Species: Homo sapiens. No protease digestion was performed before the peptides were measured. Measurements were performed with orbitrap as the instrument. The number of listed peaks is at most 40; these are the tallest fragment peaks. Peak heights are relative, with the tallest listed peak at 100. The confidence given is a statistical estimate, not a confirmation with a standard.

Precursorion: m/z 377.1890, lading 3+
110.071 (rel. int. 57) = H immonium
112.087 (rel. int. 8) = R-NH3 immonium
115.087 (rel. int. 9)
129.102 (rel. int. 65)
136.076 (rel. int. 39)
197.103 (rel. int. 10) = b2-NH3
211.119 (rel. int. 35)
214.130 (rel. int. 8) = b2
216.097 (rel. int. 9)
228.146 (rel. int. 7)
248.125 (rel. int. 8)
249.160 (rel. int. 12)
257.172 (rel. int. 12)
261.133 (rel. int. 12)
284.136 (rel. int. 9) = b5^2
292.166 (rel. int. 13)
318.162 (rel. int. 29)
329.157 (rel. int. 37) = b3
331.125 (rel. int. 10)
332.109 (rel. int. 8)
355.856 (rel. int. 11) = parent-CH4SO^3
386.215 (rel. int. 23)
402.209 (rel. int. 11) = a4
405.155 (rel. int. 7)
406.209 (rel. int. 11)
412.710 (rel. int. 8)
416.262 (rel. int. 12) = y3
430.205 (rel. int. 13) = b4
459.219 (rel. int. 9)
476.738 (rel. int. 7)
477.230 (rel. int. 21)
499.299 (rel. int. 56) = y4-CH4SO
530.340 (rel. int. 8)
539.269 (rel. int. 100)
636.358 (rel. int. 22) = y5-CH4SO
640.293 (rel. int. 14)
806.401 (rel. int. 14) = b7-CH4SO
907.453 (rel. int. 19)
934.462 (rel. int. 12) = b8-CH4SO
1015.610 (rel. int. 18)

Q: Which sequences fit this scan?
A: GRDTHM(ox)RQI [99%]

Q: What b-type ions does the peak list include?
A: b2, b3, b4 and b5.

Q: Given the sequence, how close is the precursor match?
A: Taking 377.1892 as the calculated m/z, the error equals -0.6 ppm.